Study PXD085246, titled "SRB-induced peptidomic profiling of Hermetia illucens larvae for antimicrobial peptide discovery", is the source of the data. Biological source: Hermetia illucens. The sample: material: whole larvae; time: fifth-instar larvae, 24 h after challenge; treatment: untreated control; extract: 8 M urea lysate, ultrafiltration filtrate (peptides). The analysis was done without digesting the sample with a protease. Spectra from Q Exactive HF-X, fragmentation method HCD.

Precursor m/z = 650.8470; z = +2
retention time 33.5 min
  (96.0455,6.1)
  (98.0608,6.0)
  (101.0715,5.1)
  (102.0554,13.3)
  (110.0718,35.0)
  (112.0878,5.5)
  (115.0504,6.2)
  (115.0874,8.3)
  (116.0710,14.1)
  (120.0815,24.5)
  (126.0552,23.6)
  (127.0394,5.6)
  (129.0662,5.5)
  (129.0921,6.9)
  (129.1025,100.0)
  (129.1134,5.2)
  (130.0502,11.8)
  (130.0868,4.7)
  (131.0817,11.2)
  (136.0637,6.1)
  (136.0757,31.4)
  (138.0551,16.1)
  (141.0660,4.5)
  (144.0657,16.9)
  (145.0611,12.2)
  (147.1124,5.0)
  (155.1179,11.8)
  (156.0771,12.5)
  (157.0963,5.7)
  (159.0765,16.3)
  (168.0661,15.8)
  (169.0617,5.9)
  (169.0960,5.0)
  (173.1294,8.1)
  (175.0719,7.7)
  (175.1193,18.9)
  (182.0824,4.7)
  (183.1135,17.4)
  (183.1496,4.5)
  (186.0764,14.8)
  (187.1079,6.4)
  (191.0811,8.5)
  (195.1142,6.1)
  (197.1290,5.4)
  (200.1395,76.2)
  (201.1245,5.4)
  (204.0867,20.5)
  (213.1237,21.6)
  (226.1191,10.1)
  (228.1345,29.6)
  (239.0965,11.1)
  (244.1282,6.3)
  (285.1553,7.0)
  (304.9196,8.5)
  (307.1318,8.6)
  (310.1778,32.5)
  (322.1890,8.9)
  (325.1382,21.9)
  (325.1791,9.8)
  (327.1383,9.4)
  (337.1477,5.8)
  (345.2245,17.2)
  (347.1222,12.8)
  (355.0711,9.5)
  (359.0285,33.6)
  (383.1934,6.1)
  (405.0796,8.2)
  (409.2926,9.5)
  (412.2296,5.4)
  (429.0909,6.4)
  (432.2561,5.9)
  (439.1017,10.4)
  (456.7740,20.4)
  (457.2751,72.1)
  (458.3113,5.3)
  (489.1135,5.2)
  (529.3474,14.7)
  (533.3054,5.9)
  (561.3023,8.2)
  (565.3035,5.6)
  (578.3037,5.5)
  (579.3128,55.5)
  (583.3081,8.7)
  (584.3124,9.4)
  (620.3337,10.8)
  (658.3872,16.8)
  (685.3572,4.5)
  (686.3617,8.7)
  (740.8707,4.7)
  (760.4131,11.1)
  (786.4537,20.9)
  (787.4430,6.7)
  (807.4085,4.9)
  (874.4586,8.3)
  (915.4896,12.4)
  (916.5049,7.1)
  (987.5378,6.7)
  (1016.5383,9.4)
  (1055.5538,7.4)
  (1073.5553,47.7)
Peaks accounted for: 200.14 is a2; 1073.56 is y10; 228.13 is b2; 786.45 is y7; 175.12 is y1; 345.22 is y3; 658.39 is y6; 529.35 is y5; 102.06 is imm E; 915.49 is y8; 1016.54 is y9; 1055.55 is y10-H2O; 285.16 is b3; 112.09 is imm R-NH3; 458.31 is y4; 129.11 is imm R; 101.07 is imm Q
Top candidate: NLGTEQEAIAVR (firm)
Elemental formula: C54H93N17O20 | Calculated monoisotopic mass: 1299.6783 Da | Precursor mass error: +0.9 ppm | Share of listed intensity explained: 23% | Cleavages seen: 9 of 11 | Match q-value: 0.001 | Taxon: Hermetia illucens | Observed mass: 1299.679 Da